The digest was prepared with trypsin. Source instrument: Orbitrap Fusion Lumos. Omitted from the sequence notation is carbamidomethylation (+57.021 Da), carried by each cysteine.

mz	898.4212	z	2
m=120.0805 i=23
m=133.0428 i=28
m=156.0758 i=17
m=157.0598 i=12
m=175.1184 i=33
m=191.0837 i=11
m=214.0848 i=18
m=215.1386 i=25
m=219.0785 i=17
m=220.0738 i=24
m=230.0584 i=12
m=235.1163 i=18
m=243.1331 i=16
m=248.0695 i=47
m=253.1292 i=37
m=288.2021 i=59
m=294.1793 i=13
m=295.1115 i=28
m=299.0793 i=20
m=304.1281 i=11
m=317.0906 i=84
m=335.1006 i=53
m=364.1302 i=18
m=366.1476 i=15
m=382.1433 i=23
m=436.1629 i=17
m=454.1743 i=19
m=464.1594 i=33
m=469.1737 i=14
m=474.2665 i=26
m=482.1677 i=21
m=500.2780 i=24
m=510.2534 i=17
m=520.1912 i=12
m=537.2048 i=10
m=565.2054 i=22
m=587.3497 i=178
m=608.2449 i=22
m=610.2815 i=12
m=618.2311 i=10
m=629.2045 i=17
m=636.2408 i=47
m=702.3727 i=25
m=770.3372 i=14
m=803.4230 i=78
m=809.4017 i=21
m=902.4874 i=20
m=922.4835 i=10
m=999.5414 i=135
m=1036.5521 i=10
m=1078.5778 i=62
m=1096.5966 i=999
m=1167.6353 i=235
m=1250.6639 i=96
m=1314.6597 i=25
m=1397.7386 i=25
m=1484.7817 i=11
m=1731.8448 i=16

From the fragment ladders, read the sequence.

Charge 2+ and m/z 898.4212 put the neutral mass of the precursor at 1794.828 Da.

y series, read from the C-terminus, starting from water plus a proton (19.018):
y1 175.1184: +156.1006 = R
y2 288.2021: +113.0837 = L/I
y? 474.2665: +186.0644 = a mass that would fit W, or A + D, or E + G
y? 587.3497: +113.0832 = L/I
y? 702.3727: +115.0230 = D
y? 803.4230: +101.0503 = T
y? 902.4874: +99.0644 = V
y? 999.5414: +97.0540 = P
y? 1096.5966: +97.0552 = P
y? 1167.6353: +71.0387 = A
y? 1314.6597: +147.0244 = M(+15.99)
From the final y ion to the full peptide (MH+): 481.18 = an unread stretch

b ladder as read from the N-terminus, with a proton (1.007) as the base:
b2 248.0695: +247.0622 = a mass that would fit C(+57.02) + S
b3 335.1006: +87.0311 = S
b4 482.1677: +147.0671 = F
b5 629.2045: +147.0368 = M(+15.99)

What the steps support is (247.0622 Da)SFM(ox)APPVTDL(186.0644 Da)LR; they leave the rest open. Mass does not tell L from I, so L stands for either.

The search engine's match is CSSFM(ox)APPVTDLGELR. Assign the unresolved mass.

The gap of 247.0622 is C(cam)S, calculated 247.063.
The gap of 186.0644 is GE, calculated 186.064.
The peptide's calculated mass is 1794.828 Da.

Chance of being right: 99%
Peak annotations: 120.0805 Imm-F, 133.0428 a1, 175.1184 y1, 191.0837 int. M(ox)A-CO, 215.1386 int. EL-CO, 219.0785 int. M(ox)A, 220.0738 a2, 230.0584 b2-H2O, 243.1331 int. EL, 248.0695 b2, 288.2021 y2, 294.1793 int. PPV, 295.1115 int. FM(ox), 317.0906 b3-H2O, 335.1006 b3, 364.1302 int. SFM(ox)-H2O, 366.1476 int. FM(ox)A, 382.1433 int. SFM(ox), 454.1743 a4, 464.1594 b4-H2O, 469.1737 int. SSFM(ox), 474.2665 y4, 482.1677 b4, 500.2780 y9++, 510.2534 int. PPVTD, 565.2054 b5-CH4SO, 587.3497 y5, 629.2045 b5, 636.2408 b6-CH4SO, 702.3727 y6, 803.4230 y7, 809.4017 y15-H2O++, 902.4874 y8, 999.5414 y9, 1078.5778 y10-H2O, 1096.5966 y10, 1167.6353 y11, 1250.6639 y12-CH4SO, 1314.6597 y12, 1397.7386 y13-CH4SO